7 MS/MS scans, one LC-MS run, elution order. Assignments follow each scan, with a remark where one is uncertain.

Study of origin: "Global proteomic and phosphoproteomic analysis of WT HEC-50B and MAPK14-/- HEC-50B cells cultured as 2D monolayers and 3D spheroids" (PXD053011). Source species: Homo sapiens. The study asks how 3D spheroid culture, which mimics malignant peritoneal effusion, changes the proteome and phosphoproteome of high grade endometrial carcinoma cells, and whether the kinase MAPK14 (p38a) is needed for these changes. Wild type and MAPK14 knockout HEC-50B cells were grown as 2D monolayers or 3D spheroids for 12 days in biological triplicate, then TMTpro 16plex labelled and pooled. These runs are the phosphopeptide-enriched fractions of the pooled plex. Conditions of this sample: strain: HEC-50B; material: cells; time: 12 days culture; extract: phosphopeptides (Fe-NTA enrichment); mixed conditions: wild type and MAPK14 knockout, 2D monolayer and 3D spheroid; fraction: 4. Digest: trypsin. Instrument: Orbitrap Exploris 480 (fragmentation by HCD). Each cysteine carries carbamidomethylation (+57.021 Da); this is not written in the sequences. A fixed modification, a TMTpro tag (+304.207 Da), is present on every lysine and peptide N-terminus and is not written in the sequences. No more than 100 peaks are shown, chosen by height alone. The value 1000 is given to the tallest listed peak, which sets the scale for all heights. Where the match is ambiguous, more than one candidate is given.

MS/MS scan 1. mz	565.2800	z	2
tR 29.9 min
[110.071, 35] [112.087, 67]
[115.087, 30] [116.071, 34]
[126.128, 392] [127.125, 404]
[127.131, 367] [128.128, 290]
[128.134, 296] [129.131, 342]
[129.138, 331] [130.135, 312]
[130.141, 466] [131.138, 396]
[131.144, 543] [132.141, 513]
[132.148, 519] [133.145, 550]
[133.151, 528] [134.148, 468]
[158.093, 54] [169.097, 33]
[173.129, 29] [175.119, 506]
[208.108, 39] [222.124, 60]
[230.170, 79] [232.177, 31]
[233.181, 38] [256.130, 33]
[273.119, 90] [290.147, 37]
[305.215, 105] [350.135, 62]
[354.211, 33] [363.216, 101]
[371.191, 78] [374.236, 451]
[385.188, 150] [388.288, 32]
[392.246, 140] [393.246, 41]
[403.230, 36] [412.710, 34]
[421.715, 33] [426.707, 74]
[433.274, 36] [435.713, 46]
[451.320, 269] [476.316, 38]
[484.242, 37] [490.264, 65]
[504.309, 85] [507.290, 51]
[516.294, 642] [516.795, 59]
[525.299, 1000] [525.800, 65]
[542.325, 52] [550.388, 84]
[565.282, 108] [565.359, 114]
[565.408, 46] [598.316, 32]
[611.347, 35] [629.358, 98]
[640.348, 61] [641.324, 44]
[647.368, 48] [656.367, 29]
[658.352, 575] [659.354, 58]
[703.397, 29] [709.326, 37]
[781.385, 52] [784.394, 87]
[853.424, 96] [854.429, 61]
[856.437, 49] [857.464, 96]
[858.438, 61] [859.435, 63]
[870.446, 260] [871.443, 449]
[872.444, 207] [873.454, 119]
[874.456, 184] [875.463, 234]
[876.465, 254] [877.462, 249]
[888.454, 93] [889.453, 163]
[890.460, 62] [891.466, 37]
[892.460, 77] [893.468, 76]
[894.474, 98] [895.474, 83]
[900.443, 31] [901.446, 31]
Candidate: S(+79.97)PASIDR
Est. probability: 99%
Ion assignments:
* 516.294 = precursor-H3PO4++
* 658.352 = y6
* 133.145 = reporter ion
* 131.144 = reporter ion
* 133.151 = reporter ion
* 132.148 = reporter ion
* 132.141 = reporter ion
* 175.119 = y1
* 134.148 = reporter ion
* 130.141 = reporter ion
* 127.125 = reporter ion
* 131.138 = reporter ion
* 126.128 = reporter ion
* 127.131 = reporter ion
* 129.131 = reporter ion
* 129.138 = reporter ion
* 130.135 = reporter ion
* 128.134 = reporter ion
* 128.128 = reporter ion
* 565.282 = precursor++
* 305.215 = tag ion
* 629.358 = b4-H3PO4
* 857.464 = b6-H3PO4
* 273.119 = y2-NH3
* 112.087 = imm(R-NH3)
* 490.264 = y4
* 516.795 = precursor-H3PO4++ 13C
* 659.354 = y6 13C
* 158.093 = y1-NH3
* 542.325 = b3-H3PO4
* 641.324 = y6-NH3
* 290.147 = y2
* 709.326 = b4-H2O
* 484.242 = int(PASID)
* 403.230 = y3
* 256.130 = int(PAS)

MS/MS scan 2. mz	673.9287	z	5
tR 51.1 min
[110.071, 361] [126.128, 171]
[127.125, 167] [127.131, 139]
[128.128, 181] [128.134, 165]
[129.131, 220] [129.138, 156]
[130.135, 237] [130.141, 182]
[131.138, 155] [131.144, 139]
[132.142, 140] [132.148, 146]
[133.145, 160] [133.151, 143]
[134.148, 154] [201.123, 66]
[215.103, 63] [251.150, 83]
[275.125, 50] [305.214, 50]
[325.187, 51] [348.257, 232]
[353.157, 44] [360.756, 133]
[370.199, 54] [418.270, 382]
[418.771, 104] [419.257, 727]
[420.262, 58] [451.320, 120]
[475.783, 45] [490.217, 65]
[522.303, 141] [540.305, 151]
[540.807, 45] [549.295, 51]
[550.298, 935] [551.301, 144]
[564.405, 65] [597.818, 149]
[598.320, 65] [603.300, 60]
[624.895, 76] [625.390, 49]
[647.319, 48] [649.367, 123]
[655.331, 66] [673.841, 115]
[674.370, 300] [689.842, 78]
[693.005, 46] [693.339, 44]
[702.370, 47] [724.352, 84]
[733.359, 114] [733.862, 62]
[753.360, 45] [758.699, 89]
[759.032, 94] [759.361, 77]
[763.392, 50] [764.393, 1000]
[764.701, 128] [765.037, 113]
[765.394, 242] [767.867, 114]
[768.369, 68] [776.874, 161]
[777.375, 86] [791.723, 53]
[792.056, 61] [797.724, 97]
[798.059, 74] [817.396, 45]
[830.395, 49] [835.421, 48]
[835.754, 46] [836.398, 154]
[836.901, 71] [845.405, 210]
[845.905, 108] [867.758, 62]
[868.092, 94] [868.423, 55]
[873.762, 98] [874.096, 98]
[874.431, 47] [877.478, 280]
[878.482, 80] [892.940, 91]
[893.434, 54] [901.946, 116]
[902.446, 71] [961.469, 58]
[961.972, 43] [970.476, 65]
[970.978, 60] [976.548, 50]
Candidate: NMVDLVNTHHLHSSS(+79.97)DDEDDRLK
Est. probability: 80%
Lower-ranked matches: NMVDLVNTHHLHSS(+79.97)SDDEDDRLK (15%)
Ion assignments, taking the likeliest candidate:
* 764.393 = b4
* 550.298 = b2
* 419.257 = b1
* 418.270 = y4++
* 110.071 = imm(H)
* 877.478 = b5
* 765.394 = b4 13C
* 130.135 = reporter ion
* 129.131 = reporter ion
* 845.405 = y12-H3PO4++
* 130.141 = reporter ion
* 128.128 = reporter ion
* 126.128 = reporter ion
* 127.125 = reporter ion
* 128.134 = reporter ion
* 776.874 = y11-H3PO4++
* 133.145 = reporter ion
* 129.138 = reporter ion
* 131.138 = reporter ion
* 134.148 = reporter ion
* 540.305 = y6++
* 597.818 = y7++
* 132.148 = reporter ion
* 551.301 = b2 13C
* 133.151 = reporter ion
* 522.303 = a2
* 132.142 = reporter ion
* 127.131 = reporter ion
* 131.144 = reporter ion
* 360.756 = y3++
* 649.367 = b3
* 451.320 = y1
* 901.946 = y13-H3PO4++
* 733.359 = y10-H3PO4++
* 845.905 = y12-H3PO4++ 13C
* 418.771 = y4++ 13C
* 777.375 = y11-H3PO4++ 13C
* 251.150 = int(HL)
* 878.482 = b5 13C
* 689.842 = y9-H3PO4++
* 902.446 = y13-H3PO4++ 13C
* 655.331 = y8++
* 564.405 = y2
* 490.217 = int(NTHH)
* 970.476 = y14-H3PO4++
* 598.320 = y7++ 13C
* 215.103 = int(VD)
* 733.862 = y10-H3PO4++ 13C
* 970.978 = y14-H3PO4++ 13C
* 420.262 = b1 13C
* 305.214 = tag ion
* 275.125 = int(HH)
* 976.548 = b6
* 540.807 = y6++ 13C
* 475.783 = y5++
* 353.157 = int(NTH)

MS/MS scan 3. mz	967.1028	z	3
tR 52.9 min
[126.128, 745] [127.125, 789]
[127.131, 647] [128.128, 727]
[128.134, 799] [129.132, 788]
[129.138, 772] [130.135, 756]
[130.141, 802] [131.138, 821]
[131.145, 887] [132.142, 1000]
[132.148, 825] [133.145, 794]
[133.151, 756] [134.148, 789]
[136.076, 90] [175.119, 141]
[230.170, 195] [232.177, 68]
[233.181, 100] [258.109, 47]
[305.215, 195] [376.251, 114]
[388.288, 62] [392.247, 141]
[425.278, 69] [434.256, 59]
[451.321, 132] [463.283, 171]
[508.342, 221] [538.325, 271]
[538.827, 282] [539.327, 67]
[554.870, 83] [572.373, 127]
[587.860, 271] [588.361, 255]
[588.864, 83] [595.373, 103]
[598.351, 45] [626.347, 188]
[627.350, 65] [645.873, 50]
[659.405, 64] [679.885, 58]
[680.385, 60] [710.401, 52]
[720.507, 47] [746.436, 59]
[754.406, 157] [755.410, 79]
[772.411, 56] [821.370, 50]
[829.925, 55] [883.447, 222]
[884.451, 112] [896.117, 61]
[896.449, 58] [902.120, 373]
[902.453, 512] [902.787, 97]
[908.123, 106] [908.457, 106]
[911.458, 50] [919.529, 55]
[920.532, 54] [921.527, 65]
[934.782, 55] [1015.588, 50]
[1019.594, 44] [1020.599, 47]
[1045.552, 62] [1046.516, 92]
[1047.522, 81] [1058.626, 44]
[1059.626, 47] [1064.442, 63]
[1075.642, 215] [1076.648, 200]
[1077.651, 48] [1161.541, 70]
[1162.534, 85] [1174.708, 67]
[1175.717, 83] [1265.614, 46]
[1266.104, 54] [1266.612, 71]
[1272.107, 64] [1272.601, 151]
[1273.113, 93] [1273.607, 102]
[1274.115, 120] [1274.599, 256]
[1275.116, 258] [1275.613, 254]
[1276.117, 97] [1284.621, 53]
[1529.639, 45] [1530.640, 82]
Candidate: SAYQEYDS(+79.97)DS(+79.97)DVPEELKR
Est. probability: 99%
Ion assignments:
* 132.142 = reporter ion
* 131.145 = reporter ion
* 132.148 = reporter ion
* 131.138 = reporter ion
* 130.141 = reporter ion
* 128.134 = reporter ion
* 133.145 = reporter ion
* 127.125 = reporter ion
* 134.148 = reporter ion
* 129.132 = reporter ion
* 129.138 = reporter ion
* 130.135 = reporter ion
* 133.151 = reporter ion
* 126.128 = reporter ion
* 128.128 = reporter ion
* 127.131 = reporter ion
* 538.827 = y6++ 13C
* 538.325 = y6++
* 587.860 = y7++
* 588.361 = y7++ 13C
* 883.447 = b5
* 1075.642 = y6
* 1076.648 = y6 13C
* 305.215 = tag ion
* 626.347 = b3
* 463.283 = b2
* 754.406 = b4
* 175.119 = y1
* 392.247 = b1
* 884.451 = b5 13C
* 1046.516 = b6
* 136.076 = imm(Y)
* 1162.534 = b7 13C
* 588.864 = y7++ 13C2
* 1175.717 = y7 13C
* 1047.522 = b6 13C
* 755.410 = b4 13C
* 1161.541 = b7
* 425.278 = y4++
* 1174.708 = y7
* 539.327 = y6++ 13C2
* 627.350 = b3 13C
* 1064.442 = y14-H2O++
* 680.385 = y9-H3PO4++ 13C
* 679.885 = y9-H3PO4++
* 1077.651 = y6 13C2
* 1059.626 = y6-NH3 13C
* 720.507 = y3
* 598.351 = a3
* 1058.626 = y6-NH3

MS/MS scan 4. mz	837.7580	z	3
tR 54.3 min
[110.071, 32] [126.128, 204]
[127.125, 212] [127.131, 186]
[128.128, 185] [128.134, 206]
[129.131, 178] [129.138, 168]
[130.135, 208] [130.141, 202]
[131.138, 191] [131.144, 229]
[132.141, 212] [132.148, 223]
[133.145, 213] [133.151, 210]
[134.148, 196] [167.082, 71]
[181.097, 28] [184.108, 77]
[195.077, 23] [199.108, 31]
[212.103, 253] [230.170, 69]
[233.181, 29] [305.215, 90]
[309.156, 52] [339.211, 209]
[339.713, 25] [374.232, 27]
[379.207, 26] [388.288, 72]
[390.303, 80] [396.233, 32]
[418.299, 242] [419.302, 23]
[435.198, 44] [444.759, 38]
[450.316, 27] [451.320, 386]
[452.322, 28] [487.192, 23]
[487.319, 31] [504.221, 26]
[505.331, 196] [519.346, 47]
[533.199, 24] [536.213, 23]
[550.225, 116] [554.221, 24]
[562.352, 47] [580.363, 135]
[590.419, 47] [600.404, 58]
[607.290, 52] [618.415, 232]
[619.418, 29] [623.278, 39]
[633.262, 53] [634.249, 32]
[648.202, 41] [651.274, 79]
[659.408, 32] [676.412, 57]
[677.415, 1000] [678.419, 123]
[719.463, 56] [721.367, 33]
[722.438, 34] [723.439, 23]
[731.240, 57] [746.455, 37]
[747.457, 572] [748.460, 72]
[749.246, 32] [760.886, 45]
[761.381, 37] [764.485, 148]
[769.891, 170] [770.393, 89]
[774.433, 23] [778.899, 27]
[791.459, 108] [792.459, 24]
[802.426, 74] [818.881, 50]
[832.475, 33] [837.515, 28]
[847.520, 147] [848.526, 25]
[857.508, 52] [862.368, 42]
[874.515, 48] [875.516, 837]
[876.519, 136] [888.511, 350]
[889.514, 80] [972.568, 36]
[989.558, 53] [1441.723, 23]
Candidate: ISLEQPPNGS(+79.97)DTPNPEK
Est. probability: 90%
Lower-ranked matches: ISLEQPPNGSDT(+79.97)PNPEK (5%)
Ion assignments, taking the likeliest candidate:
* 677.415 = y3
* 875.516 = b5
* 747.457 = b4
* 451.320 = y1
* 888.511 = y5
* 212.103 = int(PN)
* 418.299 = b1
* 618.415 = b3
* 131.144 = reporter ion
* 132.148 = reporter ion
* 133.145 = reporter ion
* 132.141 = reporter ion
* 127.125 = reporter ion
* 133.151 = reporter ion
* 339.211 = y3++
* 130.135 = reporter ion
* 128.134 = reporter ion
* 126.128 = reporter ion
* 130.141 = reporter ion
* 134.148 = reporter ion
* 505.331 = b2
* 131.138 = reporter ion
* 127.131 = reporter ion
* 128.128 = reporter ion
* 129.131 = reporter ion
* 769.891 = y12-H3PO4++
* 129.138 = reporter ion
* 847.520 = a5
* 876.519 = b5 13C
* 580.363 = y2
* 678.419 = y3 13C
* 791.459 = y4
* 305.215 = tag ion
* 770.393 = y12-H3PO4++ 13C
* 390.303 = a1
* 889.514 = y5 13C
* 184.108 = int(PN-CO)
* 748.460 = b4 13C
* 600.404 = b3-H2O
* 719.463 = a4
* 989.558 = y6
* 857.508 = b5-H2O
* 309.156 = int(PPN)
* 818.881 = y12++
* 562.352 = y2-H2O
* 590.419 = a3
* 648.202 = int(PPNGS(+79.97)D)
* 444.759 = y5++
* 972.568 = b6
* 721.367 = y11-H3PO4++
* 659.408 = y3-H2O
* 396.233 = y4++
* 487.319 = b2-H2O
* 199.108 = int(TP)
* 619.418 = b3 13C
* 452.322 = y1 13C
* 181.097 = int(TP-H2O)
* 848.526 = a5 13C
* 339.713 = y3++ 13C
* 792.459 = y4 13C
* 774.433 = y4-NH3
* 1441.723 = y11-H3PO4
* 419.302 = b1 13C

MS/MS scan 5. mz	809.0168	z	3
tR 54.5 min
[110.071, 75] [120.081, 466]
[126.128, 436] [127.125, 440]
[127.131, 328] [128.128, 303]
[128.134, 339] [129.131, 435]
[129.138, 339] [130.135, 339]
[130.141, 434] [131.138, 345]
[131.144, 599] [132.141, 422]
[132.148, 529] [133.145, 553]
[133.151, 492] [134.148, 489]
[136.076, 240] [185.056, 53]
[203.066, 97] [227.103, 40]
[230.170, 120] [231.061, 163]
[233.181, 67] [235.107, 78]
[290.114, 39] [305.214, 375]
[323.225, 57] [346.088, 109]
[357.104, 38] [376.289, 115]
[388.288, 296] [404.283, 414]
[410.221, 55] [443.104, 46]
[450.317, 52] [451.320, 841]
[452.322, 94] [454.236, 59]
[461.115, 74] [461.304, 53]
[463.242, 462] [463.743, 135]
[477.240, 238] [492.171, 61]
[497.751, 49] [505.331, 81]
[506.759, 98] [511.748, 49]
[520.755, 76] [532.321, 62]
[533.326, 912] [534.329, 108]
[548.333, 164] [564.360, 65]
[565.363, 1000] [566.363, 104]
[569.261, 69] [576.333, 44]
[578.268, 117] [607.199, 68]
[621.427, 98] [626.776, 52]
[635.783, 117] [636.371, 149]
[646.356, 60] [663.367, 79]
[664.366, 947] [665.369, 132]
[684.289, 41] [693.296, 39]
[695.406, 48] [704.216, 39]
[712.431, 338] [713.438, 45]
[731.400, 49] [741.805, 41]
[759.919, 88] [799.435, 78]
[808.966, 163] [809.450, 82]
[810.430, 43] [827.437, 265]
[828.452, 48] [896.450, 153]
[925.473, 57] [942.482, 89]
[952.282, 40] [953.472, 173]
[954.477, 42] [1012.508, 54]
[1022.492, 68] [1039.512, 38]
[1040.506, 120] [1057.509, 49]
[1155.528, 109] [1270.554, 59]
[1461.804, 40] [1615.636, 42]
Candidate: VEMYS(+79.97)GSDDDDDFNK
Est. probability: 98%
Ion assignments:
* 565.363 = y2
* 664.366 = b3
* 533.326 = b2
* 451.320 = y1
* 131.144 = reporter ion
* 133.145 = reporter ion
* 132.148 = reporter ion
* 133.151 = reporter ion
* 134.148 = reporter ion
* 120.081 = imm(F)
* 127.125 = reporter ion
* 126.128 = reporter ion
* 129.131 = reporter ion
* 130.141 = reporter ion
* 132.141 = reporter ion
* 404.283 = b1
* 305.214 = tag ion
* 131.138 = reporter ion
* 129.138 = reporter ion
* 128.134 = reporter ion
* 130.135 = reporter ion
* 712.431 = y3
* 127.131 = reporter ion
* 128.128 = reporter ion
* 827.437 = b4
* 136.076 = imm(Y)
* 953.472 = b6-H3PO4
* 548.333 = y2-NH3
* 231.061 = int(DD)
* 896.450 = b5-H3PO4
* 636.371 = a3
* 665.369 = b3 13C
* 1040.506 = b7-H3PO4
* 376.289 = a1
* 1155.528 = b8-H3PO4
* 346.088 = int(DDD)
* 534.329 = b2 13C
* 566.363 = y2 13C
* 203.066 = int(SD)
* 452.322 = y1 13C
* 942.482 = y5
* 809.450 = y4-H2O
* 505.331 = a2
* 799.435 = a4
* 461.115 = int(DDDD)
* 492.171 = int(DDFN)
* 646.356 = b3-H2O
* 1270.554 = b9-H3PO4
* 185.056 = int(SD-H2O)
* 1057.509 = y6
* 695.406 = y3-NH3
* 713.438 = y3 13C
* 1615.636 = b12-H3PO4
* 954.477 = b6-H3PO4 13C

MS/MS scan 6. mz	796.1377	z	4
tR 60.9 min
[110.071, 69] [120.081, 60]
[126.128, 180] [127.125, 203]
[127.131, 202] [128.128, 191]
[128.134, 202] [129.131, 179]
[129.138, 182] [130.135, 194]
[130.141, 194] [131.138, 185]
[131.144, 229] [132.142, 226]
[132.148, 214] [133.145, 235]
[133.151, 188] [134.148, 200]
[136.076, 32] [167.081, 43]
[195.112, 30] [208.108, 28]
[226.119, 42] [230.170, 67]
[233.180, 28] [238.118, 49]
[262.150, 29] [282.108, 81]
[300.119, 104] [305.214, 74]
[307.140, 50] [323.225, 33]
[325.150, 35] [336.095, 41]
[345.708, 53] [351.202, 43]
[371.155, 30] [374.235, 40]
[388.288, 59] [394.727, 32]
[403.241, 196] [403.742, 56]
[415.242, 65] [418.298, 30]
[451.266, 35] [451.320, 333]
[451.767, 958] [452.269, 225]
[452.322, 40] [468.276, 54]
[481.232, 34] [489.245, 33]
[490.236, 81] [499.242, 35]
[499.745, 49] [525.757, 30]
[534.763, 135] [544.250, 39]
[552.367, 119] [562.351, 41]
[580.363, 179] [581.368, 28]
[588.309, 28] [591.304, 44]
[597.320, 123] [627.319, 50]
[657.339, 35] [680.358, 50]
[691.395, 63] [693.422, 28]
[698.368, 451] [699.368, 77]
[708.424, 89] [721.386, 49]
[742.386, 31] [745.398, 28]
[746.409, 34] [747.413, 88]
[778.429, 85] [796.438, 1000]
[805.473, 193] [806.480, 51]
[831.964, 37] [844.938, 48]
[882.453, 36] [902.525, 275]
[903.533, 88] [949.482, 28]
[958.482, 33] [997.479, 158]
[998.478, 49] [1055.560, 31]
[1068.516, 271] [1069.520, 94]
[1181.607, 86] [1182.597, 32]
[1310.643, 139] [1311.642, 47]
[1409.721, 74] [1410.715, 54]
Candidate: YETPSDAIEVIS(+79.97)PASS(+79.97)PAPPQEK
Est. probability: 75%
Lower-ranked matches: YETPSDAIEVIS(+79.97)PAS(+79.97)SPAPPQEK (20%)
Ion assignments, taking the likeliest candidate:
* 451.767 = y5++
* 698.368 = b3
* 451.320 = y1
* 902.525 = y5
* 1068.516 = b7
* 133.145 = reporter ion
* 131.144 = reporter ion
* 132.142 = reporter ion
* 452.269 = y5++ 13C
* 132.148 = reporter ion
* 127.125 = reporter ion
* 128.134 = reporter ion
* 127.131 = reporter ion
* 134.148 = reporter ion
* 403.241 = y4++
* 130.135 = reporter ion
* 130.141 = reporter ion
* 805.473 = y4
* 128.128 = reporter ion
* 133.151 = reporter ion
* 131.138 = reporter ion
* 129.138 = reporter ion
* 126.128 = reporter ion
* 580.363 = y2
* 129.131 = reporter ion
* 997.479 = b6
* 1310.643 = b9
* 597.320 = b2
* 300.119 = int(PSD)
* 1069.520 = b7 13C
* 708.424 = y3
* 903.533 = y5 13C
* 1181.607 = b8
* 282.108 = int(PSD-H2O)
* 699.368 = b3 13C
* 1409.721 = b10
* 305.214 = tag ion
* 691.395 = y3-NH3
* 403.742 = y4++ 13C
* 1410.715 = b10 13C
* 468.276 = b1
* 345.708 = y3-H2O++
* 806.480 = y4 13C
* 680.358 = b3-H2O
* 998.478 = b6 13C
* 1311.642 = b9 13C
* 226.119 = int(PQ)
* 336.095 = int(S(+79.97)PA)
* 562.351 = y2-H2O
* 452.322 = y1 13C
* 882.453 = b5
* 394.727 = y4-NH3++
* 136.076 = imm(Y)
* 371.155 = int(PSDA)
* 195.112 = int(PP)
* 581.368 = y2 13C

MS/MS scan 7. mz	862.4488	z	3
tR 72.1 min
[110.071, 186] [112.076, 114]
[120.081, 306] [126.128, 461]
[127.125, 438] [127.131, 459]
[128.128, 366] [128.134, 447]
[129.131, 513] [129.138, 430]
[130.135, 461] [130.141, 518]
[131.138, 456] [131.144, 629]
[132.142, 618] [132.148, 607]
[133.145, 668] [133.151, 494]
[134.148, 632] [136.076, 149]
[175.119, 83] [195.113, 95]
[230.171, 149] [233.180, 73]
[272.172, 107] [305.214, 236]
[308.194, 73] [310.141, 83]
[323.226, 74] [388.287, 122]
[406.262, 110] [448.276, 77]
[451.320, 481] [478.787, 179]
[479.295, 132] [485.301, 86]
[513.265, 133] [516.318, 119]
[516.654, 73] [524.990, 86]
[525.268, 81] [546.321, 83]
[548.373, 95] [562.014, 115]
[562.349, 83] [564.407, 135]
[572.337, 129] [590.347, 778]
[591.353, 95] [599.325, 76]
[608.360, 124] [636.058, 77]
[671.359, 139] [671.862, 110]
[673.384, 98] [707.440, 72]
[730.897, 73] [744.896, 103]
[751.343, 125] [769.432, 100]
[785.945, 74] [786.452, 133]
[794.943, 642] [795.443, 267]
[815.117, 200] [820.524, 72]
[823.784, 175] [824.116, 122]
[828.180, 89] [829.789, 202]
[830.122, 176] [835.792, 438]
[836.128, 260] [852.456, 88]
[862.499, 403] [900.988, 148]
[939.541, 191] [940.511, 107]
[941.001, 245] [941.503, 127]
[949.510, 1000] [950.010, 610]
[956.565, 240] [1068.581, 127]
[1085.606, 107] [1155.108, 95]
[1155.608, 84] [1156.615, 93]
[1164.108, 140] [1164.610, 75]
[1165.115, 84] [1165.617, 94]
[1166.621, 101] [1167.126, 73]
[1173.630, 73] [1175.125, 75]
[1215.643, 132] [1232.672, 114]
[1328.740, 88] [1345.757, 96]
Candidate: TTT(+79.97)PPDSGVLFEGLGISTRPR
Est. probability: 98%
Ion assignments:
* 949.510 = y18++
* 590.347 = b3-H3PO4
* 133.145 = reporter ion
* 794.943 = y15++
* 134.148 = reporter ion
* 131.144 = reporter ion
* 132.142 = reporter ion
* 950.010 = y18++ 13C
* 132.148 = reporter ion
* 130.141 = reporter ion
* 129.131 = reporter ion
* 133.151 = reporter ion
* 130.135 = reporter ion
* 126.128 = reporter ion
* 127.131 = reporter ion
* 131.138 = reporter ion
* 128.134 = reporter ion
* 127.125 = reporter ion
* 129.138 = reporter ion
* 128.128 = reporter ion
* 120.081 = imm(F)
* 795.443 = y15++ 13C
* 941.001 = y18-NH3++
* 956.565 = y9
* 305.214 = tag ion
* 829.789 = precursor-H3PO4+++
* 939.541 = y9-NH3
* 478.787 = y9++
* 830.122 = precursor-H3PO4+++ 13C
* 900.988 = y17++
* 786.452 = y7
* 1215.643 = y11-NH3
* 941.503 = y18-NH3++ 13C
* 1068.581 = y10-NH3
* 1232.672 = y11
* 406.262 = b1
* 940.511 = y18-H2O++
* 1085.606 = y10
* 272.172 = y2
* 769.432 = y7-NH3
* 673.384 = y12++
* 1345.757 = y12
* 195.113 = int(PP)
* 591.353 = b3-H3PO4 13C
* 852.456 = y16++
* 1328.740 = y12-NH3
* 310.141 = int(PPD)
* 175.119 = y1
* 599.325 = y5-NH3
* 785.945 = y15-H2O++